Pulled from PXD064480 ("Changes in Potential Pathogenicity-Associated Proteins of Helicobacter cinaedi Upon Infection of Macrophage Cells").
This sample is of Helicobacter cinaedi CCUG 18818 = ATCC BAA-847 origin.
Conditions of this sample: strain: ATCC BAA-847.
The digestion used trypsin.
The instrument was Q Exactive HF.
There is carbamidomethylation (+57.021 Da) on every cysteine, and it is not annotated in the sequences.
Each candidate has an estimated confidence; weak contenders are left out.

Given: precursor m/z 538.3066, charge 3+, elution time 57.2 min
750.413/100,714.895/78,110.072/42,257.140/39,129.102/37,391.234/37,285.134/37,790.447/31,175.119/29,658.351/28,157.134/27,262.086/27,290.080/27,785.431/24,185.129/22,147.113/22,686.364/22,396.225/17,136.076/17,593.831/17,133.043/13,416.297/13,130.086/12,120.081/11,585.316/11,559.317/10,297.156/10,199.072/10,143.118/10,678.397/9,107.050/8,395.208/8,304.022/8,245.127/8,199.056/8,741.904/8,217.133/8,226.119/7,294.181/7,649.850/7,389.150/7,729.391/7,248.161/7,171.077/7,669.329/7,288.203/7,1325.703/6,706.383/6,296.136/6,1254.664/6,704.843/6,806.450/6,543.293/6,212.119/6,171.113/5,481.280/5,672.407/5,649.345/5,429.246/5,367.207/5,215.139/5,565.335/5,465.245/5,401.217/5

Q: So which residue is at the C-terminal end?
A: R, arginine.

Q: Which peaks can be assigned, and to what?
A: 175.119 y1 +R, 416.297 y3 +LK, 593.831 y9^2, 658.351 y10^2 +E, 714.895 y11^2 +L, 750.413 y12^2 +A, 185.129 b2 +IA, 585.316 y9-17^2, 649.345 y10-18^2, 706.383 y11-17^2, 741.904 y12-17^2, 157.134 a2, 649.850 y10-18^2 iso1

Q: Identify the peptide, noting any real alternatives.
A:
1. IALENERIEELKR: 99%